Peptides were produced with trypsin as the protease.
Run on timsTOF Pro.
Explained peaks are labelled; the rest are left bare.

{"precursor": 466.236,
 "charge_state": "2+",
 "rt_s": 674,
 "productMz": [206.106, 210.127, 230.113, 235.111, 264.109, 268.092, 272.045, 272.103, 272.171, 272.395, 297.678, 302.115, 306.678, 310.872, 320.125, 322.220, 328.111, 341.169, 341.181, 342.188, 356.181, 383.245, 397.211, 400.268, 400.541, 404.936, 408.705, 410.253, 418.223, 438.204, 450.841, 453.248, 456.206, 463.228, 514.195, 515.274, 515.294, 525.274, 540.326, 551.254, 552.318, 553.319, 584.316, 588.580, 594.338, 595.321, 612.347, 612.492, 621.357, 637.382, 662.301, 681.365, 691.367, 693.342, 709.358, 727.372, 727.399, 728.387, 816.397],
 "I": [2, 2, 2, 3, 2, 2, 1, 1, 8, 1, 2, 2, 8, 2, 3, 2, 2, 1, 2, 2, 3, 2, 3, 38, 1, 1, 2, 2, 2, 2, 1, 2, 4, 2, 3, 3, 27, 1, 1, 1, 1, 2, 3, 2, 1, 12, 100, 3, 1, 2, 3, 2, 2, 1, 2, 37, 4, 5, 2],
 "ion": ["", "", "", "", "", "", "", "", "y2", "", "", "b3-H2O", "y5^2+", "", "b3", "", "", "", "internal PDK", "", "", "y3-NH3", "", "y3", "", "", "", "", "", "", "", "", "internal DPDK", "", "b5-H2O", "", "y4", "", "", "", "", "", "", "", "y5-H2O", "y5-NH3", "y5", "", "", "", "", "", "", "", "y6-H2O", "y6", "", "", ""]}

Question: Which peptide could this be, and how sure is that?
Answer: GFDPDKPR
Conf.: firm

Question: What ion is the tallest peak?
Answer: Peak at m/z 612.347, assigned y5: the last 5 residues (PDKPR), charge 1+.

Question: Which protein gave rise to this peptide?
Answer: NagB, glucosamine-fructose-6-phosphate aminotransferase (nagB, Q579D1), residues 327 to 334.